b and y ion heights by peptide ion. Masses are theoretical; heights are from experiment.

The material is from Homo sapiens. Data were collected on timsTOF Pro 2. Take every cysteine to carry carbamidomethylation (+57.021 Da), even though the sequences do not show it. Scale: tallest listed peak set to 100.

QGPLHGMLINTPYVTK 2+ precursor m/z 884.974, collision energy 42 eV
347.23 68 y3
533.28 60 b5
590.30 42 b6
607.34 60 y5
708.39 100 y6
721.35 42 b7
822.44 41 y7
834.43 24 b8
935.52 41 y8
947.51 36 b9
1048.60 56 y9
1179.64 33 y10
1236.67 42 y11
1422.72 31 b13

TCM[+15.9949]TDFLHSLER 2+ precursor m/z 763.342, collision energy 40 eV
262.09 56 b2
409.12 28 b3
504.28 100 y4
625.20 44 b5
641.34 31 y5
754.42 43 y6
772.26 27 b6
901.49 40 y7
1016.52 18 y8
1117.56 57 y9

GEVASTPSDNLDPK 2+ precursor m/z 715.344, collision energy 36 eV
244.17 100 y2
286.14 85 b3
357.18 27 b4
359.19 61 y3
729.34 54 b8
885.43 63 y8
986.48 25 y9
1073.51 24 y10
1144.55 31 y11